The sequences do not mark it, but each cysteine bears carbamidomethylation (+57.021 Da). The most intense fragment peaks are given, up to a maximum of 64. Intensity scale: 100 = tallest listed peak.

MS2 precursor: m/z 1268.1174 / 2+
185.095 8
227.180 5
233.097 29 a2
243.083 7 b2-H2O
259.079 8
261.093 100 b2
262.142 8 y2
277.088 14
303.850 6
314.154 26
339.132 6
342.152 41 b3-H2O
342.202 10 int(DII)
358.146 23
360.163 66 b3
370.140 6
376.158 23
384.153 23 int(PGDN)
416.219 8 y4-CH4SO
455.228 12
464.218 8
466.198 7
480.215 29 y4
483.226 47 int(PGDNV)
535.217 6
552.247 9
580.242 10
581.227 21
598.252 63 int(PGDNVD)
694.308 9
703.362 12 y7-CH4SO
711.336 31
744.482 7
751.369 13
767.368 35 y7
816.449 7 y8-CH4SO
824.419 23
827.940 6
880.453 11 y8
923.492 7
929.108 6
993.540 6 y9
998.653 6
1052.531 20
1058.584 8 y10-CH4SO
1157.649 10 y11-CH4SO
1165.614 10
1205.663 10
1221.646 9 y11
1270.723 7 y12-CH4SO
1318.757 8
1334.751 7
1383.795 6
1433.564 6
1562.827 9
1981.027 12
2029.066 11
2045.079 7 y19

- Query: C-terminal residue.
  Residue: lysine (K).

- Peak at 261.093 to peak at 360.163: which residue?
  The peaks are 99.070 apart, matching valine (V) with residue mass 99.068.

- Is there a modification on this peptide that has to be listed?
  The answer is yes: oxidation on M21.

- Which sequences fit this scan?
  EMVMPGDNVDIIVELISSIAM[+15.9949]DK (prob. 0.99)

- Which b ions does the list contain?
  b2 and b3.